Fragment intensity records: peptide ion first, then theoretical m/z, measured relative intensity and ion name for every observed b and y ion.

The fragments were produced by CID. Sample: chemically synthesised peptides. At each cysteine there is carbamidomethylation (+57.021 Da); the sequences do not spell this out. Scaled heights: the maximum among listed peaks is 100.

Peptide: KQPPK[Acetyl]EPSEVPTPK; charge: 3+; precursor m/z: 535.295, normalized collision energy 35
• 983.504 (4.0) (y9)
• 854.462 (34.0) (y8)
• 757.409 (3.0) (y7)
• 750.414 (53.0) (b6)
• 738.391 (1.0) (y13²⁺)
• 729.385 (4.0) (b13²⁺)
• 680.859 (3.0) (b12²⁺)
• 674.361 (40.0) (y12²⁺)
• 670.377 (8.0) (y6)
• 625.835 (5.0) (y11²⁺)
• 621.372 (8.0) (b5)
• 581.809 (11.0) (b10²⁺)
• 541.334 (4.0) (y5)
• 492.256 (5.0) (y9²⁺)
• 467.753 (8.0) (b8²⁺)
• 442.266 (11.0) (y4)
• 427.735 (100.0) (y8²⁺)
• 424.237 (4.0) (b7²⁺)
• 375.711 (35.0) (b6²⁺)
• 354.214 (2.0) (b3)
• 311.190 (9.0) (b5²⁺)
• 257.161 (9.0) (b2)
• 244.166 (2.0) (y2)

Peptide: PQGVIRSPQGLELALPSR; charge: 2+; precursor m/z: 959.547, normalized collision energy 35
• 1743.975 (11.1) (b17)
• 1559.890 (62.2) (b15)
• 1446.806 (22.2) (b14)
• 1375.769 (8.9) (b13)
• 1267.700 (86.7) (y12)
• 1262.685 (84.4) (b12)
• 1180.668 (100.0) (y11)
• 1133.643 (11.1) (b11)
• 1083.616 (4.4) (y10)
• 1020.559 (4.4) (b10)
• 963.537 (4.4) (b9)
• 911.021 (13.3) (y17²⁺)
• 898.536 (6.7) (y8)
• 846.991 (40.0) (y16²⁺)
• 835.478 (2.2) (b8)
• 828.975 (4.4) (b16²⁺)
• 818.481 (6.7) (y15²⁺)
• 785.452 (11.1) (y7)
• 780.449 (4.4) (b15²⁺)
• 768.946 (11.1) (y14²⁺)
• 738.426 (22.2) (b7)
• 723.907 (8.9) (b14²⁺)
• 712.404 (13.3) (y13²⁺)
• 688.388 (11.1) (b13²⁺)
• 656.409 (95.6) (y6)
• 651.394 (37.8) (b6)
• 634.354 (8.9) (y12²⁺)
• 631.846 (24.4) (b12²⁺)
• 567.325 (2.2) (b11²⁺)
• 543.325 (13.3) (y5)
• 510.783 (4.4) (b10²⁺)
• 495.293 (8.9) (b5)
• 482.272 (2.2) (b9²⁺)
• 478.282 (4.4) (y9²⁺)
• 472.288 (15.6) (y4)
• 382.208 (11.1) (b4)
• 359.204 (28.9) (y3)
• 283.140 (2.2) (b3)

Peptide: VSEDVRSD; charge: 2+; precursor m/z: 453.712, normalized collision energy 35
• 807.348 (37.0) (y7)
• 773.379 (2.0) (b7)
• 720.316 (100.0) (y6)
• 686.347 (13.0) (b6)
• 591.273 (53.0) (y5)
• 530.246 (6.0) (b5)
• 476.246 (20.0) (y4)
• 431.177 (19.0) (b4)
• 404.178 (31.0) (y7²⁺)
• 387.193 (13.0) (b7²⁺)
• 377.178 (27.0) (y3)
• 360.662 (14.0) (y6²⁺)
• 343.677 (2.0) (b6²⁺)
• 316.150 (2.0) (b3)
• 238.627 (2.0) (y4²⁺)
• 221.077 (7.0) (y2)
• 187.108 (38.0) (b2)

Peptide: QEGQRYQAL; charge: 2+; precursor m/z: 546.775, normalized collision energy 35
• 964.485 (2.4) (y8)
• 890.411 (28.6) (b7)
• 835.442 (73.8) (y7)
• 778.421 (4.8) (y6)
• 762.353 (16.7) (b6)
• 650.362 (50.0) (y5)
• 599.290 (14.3) (b5)
• 494.261 (31.0) (y4)
• 482.746 (7.1) (y8²⁺)
• 481.228 (100.0) (b8²⁺)
• 445.709 (59.5) (b7²⁺)
• 443.188 (7.1) (b4)
• 418.225 (16.7) (y7²⁺)
• 389.714 (7.1) (y6²⁺)
• 381.680 (45.2) (b6²⁺)
• 331.198 (19.0) (y3)
• 315.130 (11.9) (b3)
• 258.108 (23.8) (b2)
• 203.139 (95.2) (y2)

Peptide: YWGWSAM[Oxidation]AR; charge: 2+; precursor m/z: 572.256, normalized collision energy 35
• 980.441 (3.0) (y8)
• 969.392 (3.0) (b8)
• 898.355 (2.0) (b7)
• 794.361 (100.0) (y7)
• 751.320 (1.0) (b6)
• 737.340 (10.0) (y6)
• 680.283 (2.0) (b5)
• 593.251 (7.0) (b4)
• 551.261 (25.0) (y5)
• 490.724 (7.0) (y8²⁺)
• 464.229 (7.0) (y4)
• 407.171 (13.0) (b3)
• 393.191 (2.0) (y3)
• 369.174 (1.0) (y6²⁺)
• 350.150 (43.0) (b2)
• 246.156 (3.0) (y2)
• 175.119 (3.0) (y1)

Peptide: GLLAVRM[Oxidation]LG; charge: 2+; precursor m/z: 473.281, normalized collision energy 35
• 775.449 (13.0) (y7)
• 757.439 (16.0) (b7)
• 662.365 (45.0) (y6)
• 610.404 (7.0) (b6)
• 591.328 (36.0) (y5)
• 492.260 (28.0) (y4)
• 454.302 (33.0) (b5)
• 444.770 (49.0) (y8²⁺)
• 435.765 (100.0) (b8²⁺)
• 388.228 (56.0) (y7²⁺)
• 379.223 (16.0) (b7²⁺)
• 355.234 (16.0) (b4)
• 336.159 (5.0) (y3)
• 331.686 (2.0) (y6²⁺)
• 305.705 (2.0) (b6²⁺)
• 284.197 (20.0) (b3)
• 246.634 (6.0) (y4²⁺)
• 189.123 (3.0) (y2)
• 171.113 (6.0) (b2)

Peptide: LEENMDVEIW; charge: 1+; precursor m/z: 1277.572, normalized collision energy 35
• 1073.482 (100.0) (b9)
• 1035.445 (2.0) (y8)
• 960.398 (36.0) (b8)
• 831.355 (19.0) (b7)
• 792.360 (1.0) (y6)
• 732.287 (7.0) (b6)
• 617.260 (4.0) (b5)
• 486.219 (2.0) (b4)

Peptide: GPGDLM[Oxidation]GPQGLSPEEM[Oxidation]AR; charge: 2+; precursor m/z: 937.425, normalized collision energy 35
• 1719.768 (1.0) (y16)
• 1699.730 (4.0) (b17)
• 1547.719 (2.0) (y14)
• 1481.658 (4.0) (b15)
• 1434.635 (14.0) (y13)
• 1352.615 (7.0) (b14)
• 1287.600 (56.0) (y12)
• 1230.578 (22.0) (y11)
• 1223.573 (12.0) (b13)
• 1133.526 (2.0) (y10)
• 1126.520 (20.0) (b12)
• 1039.488 (30.0) (b11)
• 1005.467 (32.0) (y9)
• 948.445 (7.0) (y8)
• 926.404 (4.0) (b10)
• 908.914 (7.0) (y17²⁺)
• 869.382 (16.0) (b9)
• 860.387 (10.0) (y16²⁺)
• 835.361 (100.0) (y7)
• 831.877 (2.0) (y15²⁺)
• 774.363 (26.0) (y14²⁺)
• 748.329 (85.0) (y6)
• 741.324 (2.0) (b8)
• 717.821 (7.0) (y13²⁺)
• 651.277 (5.0) (y5)
• 644.271 (7.0) (b7)
• 615.793 (1.0) (y11²⁺)
• 587.249 (12.0) (b6)
• 522.234 (13.0) (y4)
• 503.237 (2.0) (y9²⁺)
• 440.214 (8.0) (b5)
• 393.191 (9.0) (y3)
• 327.130 (5.0) (b4)

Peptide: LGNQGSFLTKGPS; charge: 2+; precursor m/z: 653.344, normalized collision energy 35
• 1192.596 (2.0) (y12)
• 1103.584 (33.0) (b11)
• 1046.563 (34.0) (b10)
• 1021.531 (7.0) (y10)
• 918.468 (9.0) (b9)
• 893.473 (51.0) (y9)
• 836.451 (20.0) (y8)
• 817.420 (9.0) (b8)
• 749.419 (27.0) (y7)
• 704.336 (8.0) (b7)
• 602.351 (35.0) (y6)
• 600.822 (100.0) (b12²⁺)
• 596.801 (15.0) (y12²⁺)
• 568.291 (16.0) (y11²⁺)
• 557.268 (9.0) (b6)
• 552.296 (9.0) (b11²⁺)
• 511.269 (5.0) (y10²⁺)
• 489.267 (40.0) (y5)
• 470.236 (4.0) (b5)
• 447.240 (1.0) (y9²⁺)
• 418.729 (1.0) (y8²⁺)
• 413.214 (11.0) (b4)
• 388.219 (26.0) (y4)
• 375.213 (1.0) (y7²⁺)
• 285.156 (6.0) (b3)
• 260.124 (13.0) (y3)
• 203.103 (14.0) (y2)

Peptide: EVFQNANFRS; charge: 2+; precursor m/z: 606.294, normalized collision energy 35
• 983.469 (17.0) (y8)
• 950.437 (5.7) (b8)
• 836.401 (22.6) (y7)
• 803.368 (3.8) (b7)
• 708.342 (50.9) (y6)
• 689.325 (7.6) (b6)
• 618.288 (5.7) (b5)
• 594.299 (30.2) (y5)
• 553.773 (45.3) (b9²⁺)
• 541.773 (11.3) (y9²⁺)
• 523.262 (100.0) (y4)
• 504.245 (11.3) (b4)
• 492.238 (88.7) (y8²⁺)
• 418.704 (15.1) (y7²⁺)
• 409.219 (26.4) (y3)
• 376.187 (5.7) (b3)
• 354.675 (7.6) (y6²⁺)
• 262.151 (20.8) (y2)
• 229.118 (7.6) (b2)